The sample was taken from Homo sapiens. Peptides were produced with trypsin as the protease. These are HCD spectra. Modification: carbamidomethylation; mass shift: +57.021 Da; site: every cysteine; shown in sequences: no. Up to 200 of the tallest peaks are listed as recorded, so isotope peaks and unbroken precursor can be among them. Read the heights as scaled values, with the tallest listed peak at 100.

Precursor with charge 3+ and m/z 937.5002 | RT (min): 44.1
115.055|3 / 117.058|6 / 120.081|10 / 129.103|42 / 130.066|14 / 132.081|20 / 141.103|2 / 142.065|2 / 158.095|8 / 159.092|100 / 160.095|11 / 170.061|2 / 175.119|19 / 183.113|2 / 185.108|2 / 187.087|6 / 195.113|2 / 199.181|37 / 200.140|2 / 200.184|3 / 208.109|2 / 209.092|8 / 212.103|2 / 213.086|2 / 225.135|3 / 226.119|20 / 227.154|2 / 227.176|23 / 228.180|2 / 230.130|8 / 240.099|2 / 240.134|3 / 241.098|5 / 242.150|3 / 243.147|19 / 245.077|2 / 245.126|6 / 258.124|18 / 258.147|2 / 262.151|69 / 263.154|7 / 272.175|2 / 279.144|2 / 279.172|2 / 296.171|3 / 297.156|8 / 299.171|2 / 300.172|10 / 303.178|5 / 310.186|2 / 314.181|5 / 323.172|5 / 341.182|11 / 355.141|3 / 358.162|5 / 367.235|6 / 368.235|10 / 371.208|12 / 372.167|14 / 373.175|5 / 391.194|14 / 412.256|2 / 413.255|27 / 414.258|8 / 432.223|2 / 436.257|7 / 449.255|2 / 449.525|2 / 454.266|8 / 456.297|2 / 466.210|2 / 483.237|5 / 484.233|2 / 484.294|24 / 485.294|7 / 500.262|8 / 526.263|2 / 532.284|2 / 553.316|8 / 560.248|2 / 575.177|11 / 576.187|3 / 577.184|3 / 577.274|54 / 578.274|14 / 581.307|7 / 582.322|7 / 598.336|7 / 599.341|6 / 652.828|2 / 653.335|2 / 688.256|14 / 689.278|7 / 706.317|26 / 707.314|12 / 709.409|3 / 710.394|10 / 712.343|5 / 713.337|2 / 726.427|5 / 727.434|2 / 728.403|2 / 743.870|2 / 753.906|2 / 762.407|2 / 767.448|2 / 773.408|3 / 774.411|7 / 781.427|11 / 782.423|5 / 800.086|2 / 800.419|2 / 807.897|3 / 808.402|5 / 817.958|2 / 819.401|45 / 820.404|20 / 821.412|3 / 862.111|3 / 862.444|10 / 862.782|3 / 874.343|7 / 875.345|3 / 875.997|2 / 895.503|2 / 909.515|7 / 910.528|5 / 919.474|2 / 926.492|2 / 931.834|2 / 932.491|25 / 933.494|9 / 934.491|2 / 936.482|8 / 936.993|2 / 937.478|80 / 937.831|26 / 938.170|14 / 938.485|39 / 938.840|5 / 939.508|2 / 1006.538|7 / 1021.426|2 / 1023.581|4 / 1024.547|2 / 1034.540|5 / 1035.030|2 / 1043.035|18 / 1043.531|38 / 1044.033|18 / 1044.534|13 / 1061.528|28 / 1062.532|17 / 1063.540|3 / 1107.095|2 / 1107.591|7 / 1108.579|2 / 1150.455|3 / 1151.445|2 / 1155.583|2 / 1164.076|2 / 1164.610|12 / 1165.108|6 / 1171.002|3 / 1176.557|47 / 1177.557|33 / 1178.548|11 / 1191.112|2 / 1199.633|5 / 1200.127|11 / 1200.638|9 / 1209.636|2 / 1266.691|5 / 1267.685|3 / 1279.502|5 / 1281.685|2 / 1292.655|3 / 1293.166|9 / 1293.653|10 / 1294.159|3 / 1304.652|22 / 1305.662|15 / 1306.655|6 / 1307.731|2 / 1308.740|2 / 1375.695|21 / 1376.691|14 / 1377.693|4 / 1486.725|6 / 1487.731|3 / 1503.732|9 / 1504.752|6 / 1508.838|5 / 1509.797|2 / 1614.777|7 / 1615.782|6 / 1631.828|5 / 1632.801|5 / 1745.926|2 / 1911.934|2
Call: LLWANKPDKLQQAKDEILEWESR
Chance of being right: 0.99
Formula: C127H200N34O38; Monoisotopic mass: 2809.4763 Da; Matched intensity: 61%; Backbone bonds with an ion: 16 of 22; Protein's organism: Homo sapiens; Neutral mass: 2809.479 Da; Order taken from the database: P7-Q12
Ions assigned:
- 158.10: y1-NH3
- 159.09: immonium W
- 160.10: immonium W+i
- 175.12: y1
- 199.18: a2
- 200.14: internal AK
- 200.18: a2+i
- 213.09: internal PD
- 227.18: b2
- 228.18: b2+i
- 230.13: internal WA-CO
- 242.15: internal LQ
- 243.15: internal NK
- 245.08: internal DE
- 245.13: y2-NH3
- 258.12: internal WA
- 262.15: y2
- 263.15: y2+i
- 272.18: internal LW-CO
- 300.17: internal LW
- 314.18: internal ANK
- 341.18: internal KPD
- 358.16: internal DEI
- 371.21: internal LWA
- 372.17: internal WAN
- 373.18: internal KDE
- 391.19: y3
- 413.26: b3
- 414.26: b3+i
- 454.27: internal PDKL
- 456.30: a4
- 484.29: b4
- 485.29: b4+i
- 500.26: internal WANK
- 560.25: y4-NH3
- 577.27: y4
- 578.27: y4+i
- 581.31: b5-NH3
- 582.32: internal PDKLQ
- 598.34: b5
- 652.83: y10(2+)
- 653.34: y10(2+)+i
- 706.32: y5
- 707.31: y5+i
- 709.41: b6-NH3
- 726.43: b6
- 727.43: b6+i
- 743.87: y12-NH3(2+)
- 800.09: y20(3+)
- 800.42: y20(3+)+i
- 807.90: y13-NH3(2+)
- 808.40: y13-NH3(2+)+i
- 819.40: y6
- 820.40: y6+i
- 821.41: y6+2i
- 862.11: y21(3+)
- 931.83: precursor-NH3(3+)
- 932.49: y7
- 933.49: y7+i
- 934.49: y7+2i
- 1043.04: y17(2+)
- 1043.53: y17(2+)+i
- 1044.03: y17(2+)+2i
- 1044.53: y17(2+)+3i
- 1061.53: y8
- 1062.53: y8+i
- 1063.54: y8+2i
- 1155.58: y19-NH3(2+)
- 1176.56: y9
- 1177.56: y9+i
- 1191.11: y20-NH3(2+)
- 1199.63: y20(2+)
- 1200.13: y20(2+)+i
- 1200.64: y20(2+)+2i
- 1292.66: y21(2+)
- 1304.65: y10
- 1305.66: y10+i
- 1306.66: y10+2i
- 1375.70: y11
- 1376.69: y11+i
- 1377.69: y11+2i
- 1486.73: y12-NH3
- 1487.73: y12-NH3+i
- 1614.78: y13-NH3
- 1615.78: y13-NH3+i